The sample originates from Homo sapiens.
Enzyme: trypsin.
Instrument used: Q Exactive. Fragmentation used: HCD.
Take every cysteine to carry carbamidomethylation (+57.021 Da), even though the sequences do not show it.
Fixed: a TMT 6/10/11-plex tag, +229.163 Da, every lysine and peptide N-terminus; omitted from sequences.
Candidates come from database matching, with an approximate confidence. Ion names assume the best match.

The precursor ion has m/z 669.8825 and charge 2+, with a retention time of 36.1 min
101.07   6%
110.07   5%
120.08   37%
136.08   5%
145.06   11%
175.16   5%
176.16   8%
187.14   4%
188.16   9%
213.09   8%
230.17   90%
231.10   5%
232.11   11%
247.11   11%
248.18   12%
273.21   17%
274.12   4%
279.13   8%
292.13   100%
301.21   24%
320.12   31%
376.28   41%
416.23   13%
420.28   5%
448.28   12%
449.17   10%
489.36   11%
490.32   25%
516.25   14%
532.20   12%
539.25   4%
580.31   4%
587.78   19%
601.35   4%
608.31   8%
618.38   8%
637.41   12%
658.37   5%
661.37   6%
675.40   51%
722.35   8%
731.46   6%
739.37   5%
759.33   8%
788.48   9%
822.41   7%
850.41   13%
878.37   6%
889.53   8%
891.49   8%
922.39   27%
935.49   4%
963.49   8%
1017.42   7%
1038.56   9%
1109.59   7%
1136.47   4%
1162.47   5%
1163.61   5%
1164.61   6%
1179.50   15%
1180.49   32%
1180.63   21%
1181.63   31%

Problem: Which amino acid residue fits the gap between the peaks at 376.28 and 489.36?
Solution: gap=113.08; residue=leucine or isoleucine (L/I); residue mass=113.08

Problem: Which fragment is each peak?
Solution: 376.28 is y1 +K | 489.36 is y2 +L | 731.46 is y4 +NQ | 891.49 is y5 +C | 1038.56 is y6 +F | 301.21 is b1 +A | 448.28 is b2 +F | 608.31 is b3 +C | 722.35 is b4 +N | 850.41 is b5 +Q | 963.49 is b6 +L | 273.21 is a1 | 420.28 is a2 | 580.31 is a3 | 822.41 is a5 | 935.49 is a6 | 661.37 is precursor-NH3 2+ | 101.07 is imm(Q) | 120.08 is imm(F) | 230.17 is intact tag

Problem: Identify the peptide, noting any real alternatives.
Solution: AFCNQLK
Estimated probability: 99%
Other possibilities: -

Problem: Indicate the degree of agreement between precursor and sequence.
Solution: Computed m/z 669.8838, giving -2.0 ppm error.

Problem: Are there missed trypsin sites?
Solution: It has none.

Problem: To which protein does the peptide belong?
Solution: Nucleolus and neural progenitor protein (NEPRO, Q6NW34), residues 314 to 320.

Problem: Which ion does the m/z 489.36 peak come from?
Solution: m/z 489.36 is y2: the last 2 residues (LK), charge 1+.